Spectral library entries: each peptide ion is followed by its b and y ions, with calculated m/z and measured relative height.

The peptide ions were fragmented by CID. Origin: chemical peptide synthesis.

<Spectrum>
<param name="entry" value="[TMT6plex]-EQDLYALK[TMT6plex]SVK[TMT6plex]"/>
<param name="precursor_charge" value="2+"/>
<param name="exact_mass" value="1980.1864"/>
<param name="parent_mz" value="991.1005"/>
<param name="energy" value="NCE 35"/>
<mzs>359.213 376.276 475.344 487.271 516.863 552.381 562.376 602.298 633.913 690.455 710.416 715.382 747.968 753.932 803.466 811.998 878.446 919.634 949.483 1032.718 1062.567 1103.755 1266.819 1379.903 1419.825 1494.930 1506.857 1605.925 1622.988</mzs>
<intensities>9.0 23.0 7.0 7.0 6.0 4.0 27.0 100.0 9.0 79.0 13.0 24.0 10.0 21.0 17.0 39.0 46.0 34.0 38.0 24.0 18.0 33.0 28.0 75.0 29.0 14.0 10.0 25.0 15.0</intensities>
<ion>"b1" "y1" "y2" "b2" "y5^2" "y6^2" "y3" "b3" "y7^2" "y8^2" "b8^2" "b4" "y9^2" "b9^2" "b10^2" "y10^2" "b5" "y4" "b6" "y5" "b7" "y6" "y7" "y8" "b8" "y9" "b9" "b10" "y10"</ion>
</Spectrum>

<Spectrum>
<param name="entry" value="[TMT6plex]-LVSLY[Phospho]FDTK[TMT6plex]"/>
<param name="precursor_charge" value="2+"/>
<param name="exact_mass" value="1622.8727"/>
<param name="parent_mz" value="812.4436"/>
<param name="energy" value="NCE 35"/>
<mzs>343.254 376.276 442.323 477.323 529.355 591.786 592.350 641.320 642.439 739.419 885.468 982.448 1032.537 1095.532 1147.564 1182.565 1248.611 1281.633</mzs>
<intensities>31.0 26.0 47.0 100.0 16.0 1.0 7.0 2.0 11.0 13.0 8.0 12.0 6.0 13.0 87.0 56.0 5.0 19.0</intensities>
<ion>"b1" "y1" "b2" "y2" "b3" "y7^2" "y3" "y8^2" "b4" "y4" "b5" "y5" "b6" "y6" "b7" "y7" "b8" "y8"</ion>
</Spectrum>

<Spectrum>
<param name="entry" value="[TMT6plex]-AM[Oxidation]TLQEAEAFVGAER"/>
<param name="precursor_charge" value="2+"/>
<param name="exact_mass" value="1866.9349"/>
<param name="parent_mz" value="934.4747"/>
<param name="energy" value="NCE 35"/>
<mzs>749.394 949.474 1078.516 1119.555 1206.575</mzs>
<intensities>100.0 66.7 33.3 33.3 33.3</intensities>
<ion>"y7" "y9" "y10" "b8" "y11"</ion>
</Spectrum>

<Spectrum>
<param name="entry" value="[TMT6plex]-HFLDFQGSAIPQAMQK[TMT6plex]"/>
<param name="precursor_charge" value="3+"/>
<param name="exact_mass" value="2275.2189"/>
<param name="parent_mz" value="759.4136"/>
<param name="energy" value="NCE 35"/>
<mzs>376.276 466.265 504.334 509.271 522.807 537.782 581.298 601.842 616.817 627.382 630.353 635.375 673.359 706.412 742.409 785.914 821.433 834.471 886.953 889.477 931.523 950.982 1017.536 1044.607 1232.626 1345.710</mzs>
<intensities>10.4 66.7 9.4 8.3 6.2 5.2 10.4 1.0 81.2 1.0 1.0 11.5 85.4 11.5 4.2 2.1 12.5 2.1 7.3 3.1 100.0 8.3 2.1 4.2 3.1 17.7</intensities>
<ion>"y1" "y6^2" "y2" "b6^2" "y7^2" "b7^2" "b8^2" "y9^2" "b9^2" "b3" "y10^2" "y3" "b10^2" "y4" "b4" "b12^2" "b13^2" "y5" "b14^2" "b5" "y6" "b15^2" "b6" "y7" "b9" "b10"</ion>
</Spectrum>

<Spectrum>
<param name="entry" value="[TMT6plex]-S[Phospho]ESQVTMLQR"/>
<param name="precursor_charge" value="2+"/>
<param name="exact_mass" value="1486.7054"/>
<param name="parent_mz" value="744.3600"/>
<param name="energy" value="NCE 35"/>
<mzs>303.178 374.213 397.169 416.262 438.242 526.211 546.279 547.302 613.243 648.350 747.418 840.370 875.477 941.418 962.509 1072.458 1091.551 1185.542 1313.601</mzs>
<intensities>12.0 1.0 33.0 62.0 2.0 30.0 10.0 42.0 27.0 100.0 2.0 57.0 26.0 7.0 79.0 14.0 55.0 17.0 19.0</intensities>
<ion>"y2" "y6^2" "b1" "y3" "y7^2" "b2" "y9^2" "y4" "b3" "y5" "y6" "b5" "y7" "b6" "y8" "b7" "y9" "b8" "b9"</ion>
</Spectrum>

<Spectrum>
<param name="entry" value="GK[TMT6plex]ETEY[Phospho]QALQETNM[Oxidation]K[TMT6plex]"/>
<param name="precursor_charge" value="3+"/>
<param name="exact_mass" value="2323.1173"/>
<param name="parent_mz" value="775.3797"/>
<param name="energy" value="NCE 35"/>
<mzs>262.159 272.668 369.704 376.276 387.713 415.287 434.226 498.255 509.228 523.311 544.329 554.797 573.258 590.316 608.776 637.354 645.377 654.345 665.318 729.347 738.402 793.869 840.381 844.393 867.444 890.905 901.414 955.426 974.932 995.503 1017.449 1108.587 1145.508 1179.624 1216.545 1307.683 1329.629 1457.688</mzs>
<intensities>5.0 7.0 3.0 55.0 4.0 8.0 4.0 15.0 7.0 31.0 8.0 14.0 21.0 19.0 36.0 35.0 20.0 13.0 61.0 100.0 70.0 26.0 4.0 41.0 55.0 9.0 44.0 19.0 22.0 32.0 12.0 19.0 16.0 5.0 10.0 2.0 17.0 2.0</intensities>
<ion>"y2^2" "b3^2" "y4^2" "y1" "b5^2" "b2" "y5^2" "y6^2" "b6^2" "y2" "b3" "y7^2" "b7^2" "y8^2" "b8^2" "y3" "b4" "y9^2" "b9^2" "b10^2" "y4" "b11^2" "y11^2" "b12^2" "y5" "y12^2" "b13^2" "y13^2" "b14^2" "y6" "b6" "y7" "b7" "y8" "b8" "y9" "b9" "b10"</ion>
</Spectrum>

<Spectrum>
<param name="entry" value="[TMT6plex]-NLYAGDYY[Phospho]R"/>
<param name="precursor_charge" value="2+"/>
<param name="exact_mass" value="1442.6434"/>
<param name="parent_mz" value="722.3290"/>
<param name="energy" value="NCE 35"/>
<mzs>344.213 418.149 457.297 581.212 620.361 691.398 696.239 748.419 753.260 824.297 863.446 987.361 1026.509 1100.445 1269.539</mzs>
<intensities>21.0 2.0 22.0 89.0 30.0 26.0 5.0 6.0 18.0 24.0 100.0 27.0 13.0 12.0 10.0</intensities>
<ion>"b1" "y2" "b2" "y3" "b3" "b4" "y4" "b5" "y5" "y6" "b6" "y7" "b7" "y8" "b8"</ion>
</Spectrum>